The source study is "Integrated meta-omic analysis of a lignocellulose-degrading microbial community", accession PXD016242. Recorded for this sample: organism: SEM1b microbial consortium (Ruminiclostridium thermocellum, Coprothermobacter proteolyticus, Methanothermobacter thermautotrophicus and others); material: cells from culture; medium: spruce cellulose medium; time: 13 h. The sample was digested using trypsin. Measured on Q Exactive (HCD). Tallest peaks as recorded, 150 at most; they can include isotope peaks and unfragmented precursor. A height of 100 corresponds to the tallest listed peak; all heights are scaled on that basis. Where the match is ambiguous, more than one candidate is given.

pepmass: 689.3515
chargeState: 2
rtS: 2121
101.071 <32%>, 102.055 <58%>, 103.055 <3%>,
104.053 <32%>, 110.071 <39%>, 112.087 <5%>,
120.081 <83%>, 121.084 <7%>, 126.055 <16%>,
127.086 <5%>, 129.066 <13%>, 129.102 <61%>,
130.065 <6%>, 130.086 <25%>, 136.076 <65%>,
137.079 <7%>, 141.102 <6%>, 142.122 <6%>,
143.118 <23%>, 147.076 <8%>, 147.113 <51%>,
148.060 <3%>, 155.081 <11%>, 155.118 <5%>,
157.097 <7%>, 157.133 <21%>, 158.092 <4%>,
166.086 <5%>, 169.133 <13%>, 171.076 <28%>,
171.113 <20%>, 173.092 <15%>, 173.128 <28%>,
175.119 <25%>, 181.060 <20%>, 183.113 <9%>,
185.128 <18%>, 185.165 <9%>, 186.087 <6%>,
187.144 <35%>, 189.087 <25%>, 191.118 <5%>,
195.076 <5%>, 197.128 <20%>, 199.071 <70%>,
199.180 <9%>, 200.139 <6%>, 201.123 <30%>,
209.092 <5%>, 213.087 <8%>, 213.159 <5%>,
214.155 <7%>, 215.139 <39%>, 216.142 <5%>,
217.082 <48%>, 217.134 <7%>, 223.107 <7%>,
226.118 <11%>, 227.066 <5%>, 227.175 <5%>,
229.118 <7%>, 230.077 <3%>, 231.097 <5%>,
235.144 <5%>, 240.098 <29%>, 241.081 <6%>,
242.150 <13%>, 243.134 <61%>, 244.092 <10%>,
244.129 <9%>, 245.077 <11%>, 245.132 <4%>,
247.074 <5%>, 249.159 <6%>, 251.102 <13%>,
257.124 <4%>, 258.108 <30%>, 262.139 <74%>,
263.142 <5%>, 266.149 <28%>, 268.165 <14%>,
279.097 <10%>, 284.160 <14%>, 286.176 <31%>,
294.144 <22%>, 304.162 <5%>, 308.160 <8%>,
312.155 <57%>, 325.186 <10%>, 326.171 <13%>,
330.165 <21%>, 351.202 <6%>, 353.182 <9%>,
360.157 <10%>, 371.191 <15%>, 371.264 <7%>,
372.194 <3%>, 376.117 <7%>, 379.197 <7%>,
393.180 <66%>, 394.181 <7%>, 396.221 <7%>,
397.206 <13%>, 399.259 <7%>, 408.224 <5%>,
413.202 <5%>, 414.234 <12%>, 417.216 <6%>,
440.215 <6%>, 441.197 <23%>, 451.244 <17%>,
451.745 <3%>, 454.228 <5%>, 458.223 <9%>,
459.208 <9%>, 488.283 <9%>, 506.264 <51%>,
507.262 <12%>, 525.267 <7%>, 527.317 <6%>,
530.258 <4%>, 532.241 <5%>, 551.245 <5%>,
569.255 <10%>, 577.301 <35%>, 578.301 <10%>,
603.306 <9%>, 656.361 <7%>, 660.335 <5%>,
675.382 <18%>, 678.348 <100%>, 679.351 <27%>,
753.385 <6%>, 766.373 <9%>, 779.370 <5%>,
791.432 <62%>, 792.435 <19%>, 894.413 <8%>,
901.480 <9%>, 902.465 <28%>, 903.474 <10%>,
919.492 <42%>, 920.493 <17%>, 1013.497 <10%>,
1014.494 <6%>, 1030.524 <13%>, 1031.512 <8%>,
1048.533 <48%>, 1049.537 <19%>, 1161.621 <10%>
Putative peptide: ESLEQLTALMDK, almost certain
Calculated monoisotopic mass: 1376.6857 Da | Mass error: +2.0 ppm | Matched intensity: 66% | Bond coverage: 10 of 11 | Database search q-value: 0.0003 | Source protein: 5,10-methenyltetrahydromethanopterin hydrogenase (hmd, Q50758) | Residues: 290-301 | Protein's organism: Methanothermobacter thermautotrophicus | Order not fixed by the main ion series: E1-S2
Fragment assignments: y(1) = 147.113, y(2) = 262.139, y(3) = 393.180, y(4) = 506.264, y(5) = 577.301, y(6) = 678.348, y(7) = 791.432, y(7)(2+) = 396.221, y(8) = 919.492, y(9) = 1048.533, y(10) = 1161.621, b(2) = 217.082, b(3) = 330.165, b(4) = 459.208, y(1)-H2O = 129.102, y(1)-NH3 = 130.086, y(2)-H2O = 244.129, y(6)-H2O = 660.335, y(8)-H2O = 901.480, y(8)-NH3 = 902.465, y(8)-H2O(2+) = 451.244, y(9)-H2O = 1030.524, y(9)-NH3 = 1031.512, b(2)-H2O = 199.071, b(3)-H2O = 312.155, b(4)-H2O = 441.197, b(5)-H2O = 569.255, a(1) = 102.055, a(2) = 189.087, TA-H2O internal = 155.081, AL-CO internal = 157.133, TA internal = 173.092, SL-CO internal = 173.128, SL-H2O internal = 183.113, AL internal = 185.128, LT-CO internal = 187.144, LT-H2O internal = 197.128, SL internal = 201.123, QL-CO internal = 214.155, LT internal = 215.139, EQ-H2O internal = 240.098, QL internal = 242.150, LE internal = 243.134, LM internal = 245.132, MD internal = 247.074, EQ internal = 258.108, LTA-H2O internal = 268.165, LTA internal = 286.176, LEQ-H2O internal = 353.182, LMD internal = 360.157, LEQ internal = 371.191, LTAL internal = 399.259, QLTA internal = 414.234, TALM internal = 417.216, SLEQ internal = 458.223, imm. Q = 101.071, imm. M = 104.053, LT internal M+1 = 216.142, y(2) M+1 = 263.142, LEQ internal M+1 = 372.194, y(3) M+1 = 394.181, y(8)-H2O(2+) M+1 = 451.745, y(5) M+1 = 578.301, y(6) M+1 = 679.351, y(7) M+1 = 792.435, y(8)-NH3 M+1 = 903.474, y(8) M+1 = 920.493, y(9) M+1 = 1049.537